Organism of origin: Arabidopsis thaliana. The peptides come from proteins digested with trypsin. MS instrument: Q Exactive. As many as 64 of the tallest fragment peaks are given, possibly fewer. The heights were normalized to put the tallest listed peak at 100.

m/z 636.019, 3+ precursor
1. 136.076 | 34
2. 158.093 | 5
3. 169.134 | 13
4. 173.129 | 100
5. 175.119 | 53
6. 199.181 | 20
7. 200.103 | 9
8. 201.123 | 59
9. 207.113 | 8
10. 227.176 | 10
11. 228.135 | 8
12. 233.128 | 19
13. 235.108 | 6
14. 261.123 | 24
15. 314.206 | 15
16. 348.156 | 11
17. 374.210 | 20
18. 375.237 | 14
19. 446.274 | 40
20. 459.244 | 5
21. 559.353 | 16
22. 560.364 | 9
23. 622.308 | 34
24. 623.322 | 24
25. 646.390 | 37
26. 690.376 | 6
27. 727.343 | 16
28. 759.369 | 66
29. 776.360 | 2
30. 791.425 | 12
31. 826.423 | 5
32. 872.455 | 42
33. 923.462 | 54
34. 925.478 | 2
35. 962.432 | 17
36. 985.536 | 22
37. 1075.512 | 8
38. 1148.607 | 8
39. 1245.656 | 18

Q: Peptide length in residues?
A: Residues: 15.

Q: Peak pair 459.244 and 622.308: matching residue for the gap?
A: They sit 163.064 apart, and that matches tyrosine (Y) (residue mass 163.063).

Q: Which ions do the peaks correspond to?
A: y_1 +R at 175.119, y_3 +FH at 459.244, y_4 +Y at 622.308, y_5 +H at 759.369, y_6 +I at 872.455, y_7 +L at 985.536, y_8 +Y at 1148.607, y_9 +P at 1245.656, y_9++ at 623.322, b_2 +SL at 201.123, b_3 +L at 314.206, y_1-NH3 at 158.093, a_2 at 173.129, LL-CO internal at 199.181, FS-CO internal at 207.113, LL internal at 227.176, PY-CO internal at 233.128, FS internal at 235.108, PY internal at 261.123, SPY internal at 348.156, PYL internal at 374.210, immonium Y at 136.076

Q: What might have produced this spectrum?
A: SLLLFSPYLIHYFHR
Reliability: 99%
Runners-up: none found

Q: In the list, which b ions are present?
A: b2 and b3.

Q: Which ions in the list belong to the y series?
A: y1, y3, y4, y5, y6, y7, y8 and y9.

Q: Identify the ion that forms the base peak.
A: The ion at m/z 173.129 is a_2, corresponding to the first 2 residues (SL), charge 1+, minus CO.